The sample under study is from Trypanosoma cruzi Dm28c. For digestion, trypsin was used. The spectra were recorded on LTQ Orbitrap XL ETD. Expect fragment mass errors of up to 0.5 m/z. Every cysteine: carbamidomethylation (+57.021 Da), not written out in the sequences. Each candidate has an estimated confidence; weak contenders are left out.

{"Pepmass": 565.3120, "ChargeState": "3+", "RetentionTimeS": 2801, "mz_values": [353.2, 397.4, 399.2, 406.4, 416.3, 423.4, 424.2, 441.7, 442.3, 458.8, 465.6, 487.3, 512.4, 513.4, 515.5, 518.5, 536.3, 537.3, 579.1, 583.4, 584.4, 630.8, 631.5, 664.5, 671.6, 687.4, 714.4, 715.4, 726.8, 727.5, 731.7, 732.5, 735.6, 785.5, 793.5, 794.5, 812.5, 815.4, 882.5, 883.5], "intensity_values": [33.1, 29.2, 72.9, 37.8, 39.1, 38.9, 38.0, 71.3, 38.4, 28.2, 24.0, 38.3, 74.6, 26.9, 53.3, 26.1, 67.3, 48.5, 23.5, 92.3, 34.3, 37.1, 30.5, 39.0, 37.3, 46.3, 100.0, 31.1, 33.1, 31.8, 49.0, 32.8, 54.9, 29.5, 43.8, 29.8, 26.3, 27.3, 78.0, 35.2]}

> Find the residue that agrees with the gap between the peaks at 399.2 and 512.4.
The match is leucine or isoleucine (L/I): gap 113.2, residue mass 113.1.

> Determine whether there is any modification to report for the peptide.
Yes; cyclisation to pyroglutamate on the N-terminus.

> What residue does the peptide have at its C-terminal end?
It is arginine (R).

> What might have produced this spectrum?
[Gln->pyro-Glu]-QLQALKFPAMAIHSR, very high

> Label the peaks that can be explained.
353.2 (b3), 399.2 (y3), 441.7 (y8++), 512.4 (y4), 513.4 (y4 isotope), 515.5 (y9++), 579.1 (y10++), 583.4 (y5), 584.4 (y5 isotope), 671.6 (y12++), 714.4 (y6), 715.4 (y6 isotope), 735.6 (y13++), 785.5 (y7), 812.5 (b7), 882.5 (y8), 883.5 (y8 isotope)

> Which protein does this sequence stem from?
RNA helicase (TCDM_04204, V5B1V6), residues 302 to 316.

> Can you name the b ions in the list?
b3 and b7.